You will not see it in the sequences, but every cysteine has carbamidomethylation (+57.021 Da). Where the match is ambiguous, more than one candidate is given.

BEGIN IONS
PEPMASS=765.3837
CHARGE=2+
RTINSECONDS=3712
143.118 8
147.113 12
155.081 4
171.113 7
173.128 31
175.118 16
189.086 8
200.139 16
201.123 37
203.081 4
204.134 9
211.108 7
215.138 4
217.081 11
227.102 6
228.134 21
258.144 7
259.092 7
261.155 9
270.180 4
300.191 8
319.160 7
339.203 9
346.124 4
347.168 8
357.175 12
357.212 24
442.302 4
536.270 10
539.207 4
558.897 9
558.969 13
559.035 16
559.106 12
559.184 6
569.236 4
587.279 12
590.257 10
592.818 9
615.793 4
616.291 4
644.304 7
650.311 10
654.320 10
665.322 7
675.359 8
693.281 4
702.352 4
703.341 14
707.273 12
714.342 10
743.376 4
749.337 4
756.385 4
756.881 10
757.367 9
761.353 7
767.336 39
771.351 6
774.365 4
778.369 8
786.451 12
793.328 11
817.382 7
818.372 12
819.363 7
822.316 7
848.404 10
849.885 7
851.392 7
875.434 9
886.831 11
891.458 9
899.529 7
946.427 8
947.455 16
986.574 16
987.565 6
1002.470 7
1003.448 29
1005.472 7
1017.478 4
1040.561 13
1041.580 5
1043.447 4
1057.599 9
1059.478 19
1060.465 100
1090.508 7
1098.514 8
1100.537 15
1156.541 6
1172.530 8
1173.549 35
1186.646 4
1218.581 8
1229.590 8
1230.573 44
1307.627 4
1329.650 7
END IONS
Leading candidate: SLVGIGGQDLNEGN(deam)R (confidence 0.98)
Elemental formula: C62H104N20O25
Source protein: Plastin-2 (LCP1, P13796)
Protein's organism: Homo sapiens
Residues whose order the peaks leave open: S1-L2, N11-E12, G13-N14
Fragment assignments:
a2+ 173.128
y1+ 175.118
b2+ 201.123
int(GIG) 228.134
int(LVG) 270.180
b3+ 300.191
b4-H2O+ 339.203
y3+ 347.168
int(QDL) 357.175
b4+ 357.212
y11++ 587.279
y5+ 590.257
y12++ 615.793
y12++ isotope 616.291
y13++ 665.322
y6+ 703.341
prec-H2O++ 756.385
prec-NH3++ 756.881
y7+ 818.372
y8+ 946.427
y9+ 1003.448
y10-NH3+ 1043.447
y10+ 1060.465
y11-NH3+ 1156.541
y11+ 1173.549
y12+ 1230.573
y13+ 1329.650

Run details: Sample organism: Homo sapiens. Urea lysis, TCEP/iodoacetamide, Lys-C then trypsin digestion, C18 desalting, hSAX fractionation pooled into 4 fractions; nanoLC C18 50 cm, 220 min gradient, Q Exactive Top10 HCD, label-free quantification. Sample details: strain: NB4; material: cells; medium: RPMI-1640; method: label-free nanoLC-MS/MS, Q Exactive, Top10 HCD. MS/MS fragmentation: HCD.